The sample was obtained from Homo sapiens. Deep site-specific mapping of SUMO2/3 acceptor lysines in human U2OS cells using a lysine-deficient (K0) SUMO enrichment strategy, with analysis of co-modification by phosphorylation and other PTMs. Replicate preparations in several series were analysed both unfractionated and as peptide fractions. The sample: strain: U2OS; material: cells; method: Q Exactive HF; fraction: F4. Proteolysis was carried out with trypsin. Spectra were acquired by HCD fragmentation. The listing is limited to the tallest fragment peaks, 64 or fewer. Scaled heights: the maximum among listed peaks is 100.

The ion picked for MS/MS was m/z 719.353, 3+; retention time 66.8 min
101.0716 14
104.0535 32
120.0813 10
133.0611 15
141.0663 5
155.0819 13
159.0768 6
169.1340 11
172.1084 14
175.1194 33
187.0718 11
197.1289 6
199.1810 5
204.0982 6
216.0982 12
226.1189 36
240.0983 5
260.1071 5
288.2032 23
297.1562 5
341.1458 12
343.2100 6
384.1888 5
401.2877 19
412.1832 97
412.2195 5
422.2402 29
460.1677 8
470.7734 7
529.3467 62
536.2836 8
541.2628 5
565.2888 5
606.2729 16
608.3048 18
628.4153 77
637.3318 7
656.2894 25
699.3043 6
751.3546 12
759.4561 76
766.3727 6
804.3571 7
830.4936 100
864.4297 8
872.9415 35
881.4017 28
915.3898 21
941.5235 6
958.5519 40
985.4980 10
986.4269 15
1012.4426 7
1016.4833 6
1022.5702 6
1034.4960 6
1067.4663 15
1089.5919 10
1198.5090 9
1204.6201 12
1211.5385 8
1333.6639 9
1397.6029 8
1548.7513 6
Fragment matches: 175.1194 = y1 +R, 288.2032 = y2 +I, 401.2877 = y3 +L, 529.3467 = y4 +Q, 628.4153 = y5 +V, 759.4561 = y6 +M, 830.4936 = y7 +A, 958.5519 = y8 +Q, 1089.5919 = y9 +M, 1204.6201 = y10 +D, 1333.6639 = y11 +E, 1548.7513 = y13 +SQ, 872.9415 = y15^2 +PV, 985.4980 = y18^2 +PGA, 187.0718 = b2 +AD, 341.1458 = b4 +PG, 412.1832 = b5 +A, 608.3048 = b7 +PV, 1067.4663 = b11, 1198.5090 = b12 +M, 1397.6029 = b14 +QA, 941.5235 = y8-NH3, 766.3727 = y13-NH3^2, 864.4297 = y15-NH3^2, 1034.4960 = y19-NH3^2, 159.0768 = a2, 384.1888 = a5, 155.0819 = internal-PG, 169.1340 = internal-PV-CO, 197.1289 = internal-PV, 216.0982 = internal-SQ, 226.1189 = internal-PGA, 260.1071 = internal-MQ, 412.2195 = internal-PVSQ, 422.2402 = internal-PGAPV, 460.1677 = internal-SQED, 541.2628 = internal-PVSQE, 656.2894 = internal-PVSQED, 101.0716 = immonium Q, 104.0535 = immonium M
Sequence: ADPGAPVSQEDMQAMVQLIR - 99%
Source protein: Peroxisome proliferator-activated receptor gamma coactivator 1-beta (PPARGC1B, Q86YN6) | Residues: 273-292 | Species: Homo sapiens | Measured neutral mass: 2155.037 Da | Order not shown by the fragments: A1-D2, P3-G4, P6-V7, S8-Q9